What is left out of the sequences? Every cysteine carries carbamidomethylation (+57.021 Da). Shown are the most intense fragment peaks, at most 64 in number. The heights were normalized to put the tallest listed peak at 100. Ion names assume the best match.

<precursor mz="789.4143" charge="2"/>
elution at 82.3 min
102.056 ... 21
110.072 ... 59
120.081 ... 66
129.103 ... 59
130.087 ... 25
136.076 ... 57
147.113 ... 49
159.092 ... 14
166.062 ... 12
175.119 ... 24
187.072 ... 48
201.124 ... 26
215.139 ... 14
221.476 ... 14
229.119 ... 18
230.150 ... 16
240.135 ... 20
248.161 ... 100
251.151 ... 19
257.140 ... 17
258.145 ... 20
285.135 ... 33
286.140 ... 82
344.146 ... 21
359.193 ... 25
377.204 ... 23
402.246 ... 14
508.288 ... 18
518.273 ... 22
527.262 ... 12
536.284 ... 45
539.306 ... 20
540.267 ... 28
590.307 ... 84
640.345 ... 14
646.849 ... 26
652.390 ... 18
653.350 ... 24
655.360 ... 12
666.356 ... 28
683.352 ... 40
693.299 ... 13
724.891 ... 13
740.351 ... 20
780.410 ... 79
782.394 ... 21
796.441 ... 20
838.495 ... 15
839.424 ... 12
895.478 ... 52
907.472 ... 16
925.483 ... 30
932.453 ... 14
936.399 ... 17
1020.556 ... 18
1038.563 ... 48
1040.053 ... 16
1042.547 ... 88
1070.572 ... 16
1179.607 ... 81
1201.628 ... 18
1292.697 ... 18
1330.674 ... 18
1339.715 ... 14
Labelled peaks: y1 = 147.11, y2 = 248.16, y3 = 377.20, y4 = 540.27, y5 = 653.35, y6 = 782.39, y7 = 895.48, y8 = 1042.55, y9 = 1179.61, y9++ = 590.31, y10 = 1292.70, y10++ = 646.85, y12++ = 724.89, b2 = 187.07, b3 = 286.14, b5 = 536.28, b6 = 683.35, b7 = 796.44, b8 = 925.48, b9 = 1038.56, b10 = 1201.63, b11 = 1330.67, y1-H2O = 129.10, y1-NH3 = 130.09, y2-H2O = 230.15, y3-H2O = 359.19, b5-H2O = 518.27, b8-H2O = 907.47, b9-H2O = 1020.56, a1 = 102.06, a3 = 258.15, a5 = 508.29, a6 = 655.36, prec-H2O++ = 780.41, int(IH) = 251.15, int(HF-CO) = 257.14, int(HF) = 285.14, int(HFLE) = 527.26, imm H = 110.07, imm F = 120.08, imm Y = 136.08
Peptide: EGVIHFLELYETK 0.99
Formula: C74H112N16O22 | Calculated monoisotopic mass: 1576.8137 Da | Precursor error: +0.2 ppm | Explained intensity: 80% | Backbone bonds with an ion: 12 of 12 | Protein: tRNA (guanosine(18)-2'-O)-methyltransferase TARBP1 (TARBP1, Q13395) | Location: 394-406 | Organism: Homo sapiens

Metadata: Taxon: Homo sapiens. The sample: material: kidney tissue; method: LC-MS/MS, Q Exactive HF. The peptides result from digestion with trypsin. Fragmented using HCD.